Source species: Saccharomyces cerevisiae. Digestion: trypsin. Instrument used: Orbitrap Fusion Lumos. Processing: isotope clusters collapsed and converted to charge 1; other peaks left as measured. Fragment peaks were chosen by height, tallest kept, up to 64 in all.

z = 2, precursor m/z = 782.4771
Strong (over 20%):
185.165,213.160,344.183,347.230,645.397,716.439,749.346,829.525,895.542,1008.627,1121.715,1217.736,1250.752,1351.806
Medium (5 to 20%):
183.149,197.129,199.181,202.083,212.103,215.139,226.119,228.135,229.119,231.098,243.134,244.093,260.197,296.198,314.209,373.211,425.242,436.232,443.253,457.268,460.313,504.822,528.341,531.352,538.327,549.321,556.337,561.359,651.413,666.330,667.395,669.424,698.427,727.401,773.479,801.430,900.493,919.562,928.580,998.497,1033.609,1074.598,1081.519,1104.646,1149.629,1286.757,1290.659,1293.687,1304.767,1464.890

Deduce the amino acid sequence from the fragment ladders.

Charge 2+ and m/z 782.4771 put the neutral mass of the precursor at 1562.940 Da.

Beginning at water plus a proton (19.018), read the y ions from the C-terminus:
y2 260.197: +241.179 = a gap, perhaps K + L/I
y3 347.230: +87.033 = S
y4 460.313: +113.083 = L/I
y5 531.352: +71.039 = A
y6 645.397: +114.045 = N
y8 895.542: +250.145 = a gap, perhaps H + L/I
y9 1008.627: +113.085 = L/I
y10 1121.715: +113.088 = L/I
y11 1250.752: +129.037 = E
y12 1351.806: +101.054 = T
y13 1464.890: +113.084 = L/I
Whole peptide (MH+) minus the last y ion: 99.06 = V

Starting from a proton (1.007), the b series reads from the N-terminus:
b2 213.160: +212.153 = a gap, perhaps L/I + V
b3 314.209: +101.049 = T
b4 443.253: +129.044 = E
b5 556.337: +113.084 = L/I
b6 669.424: +113.087 = L/I
b8 919.562: +250.138 = a gap, perhaps H + L/I
b9 1033.609: +114.047 = N
b10 1104.646: +71.037 = A
b11 1217.736: +113.090 = L/I
b12 1304.767: +87.031 = S
Delta mass, final b ion to full peptide (MH+ minus water): 241.17 = a gap, perhaps K + L/I

From these steps alone: VLTELL[gap 250.138]NALS[gap 241.179]. Mass does not tell L from I, so L stands for either.

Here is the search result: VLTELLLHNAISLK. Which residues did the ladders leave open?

250.138 Da is LH, whose residues add up to 250.143.
241.179 Da is LK, whose residues add up to 241.179.
Peptide mass: 1562.940 Da (calculated).

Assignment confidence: high, 99%
Peak annotations: 185.165 [a2] | 197.129 [int(LT-H2O)] | 213.160 [b2] | 215.139 [int(LT)] | 231.098 [int(TE)] | 243.134 [int(EL)] | 260.197 [y2] | 296.198 [b3-H2O] | 314.209 [b3] | 344.183 [int(LTE)] | 347.230 [y3] | 425.242 [b4-H2O] | 436.232 [int(LHNA)] | 443.253 [b4] | 457.268 [int(LTEL)] | 460.313 [y4] | 504.822 [y9++] | 528.341 [a5] | 531.352 [y5] | 538.327 [b5-H2O] | 556.337 [b5] | 561.359 [y10++] | 645.397 [y6] | 651.413 [b6-H2O] | 667.395 [y12-H2O++] | 669.424 [b6] | 773.479 [parent-H2O++] | 895.542 [y8] | 919.562 [b8] | 1008.627 [y9] | 1033.609 [b9] | 1104.646 [b10] | 1121.715 [y10] | 1217.736 [b11] | 1250.752 [y11] | 1286.757 [b12-H2O] | 1304.767 [b12] | 1351.806 [y12] | 1464.890 [y13]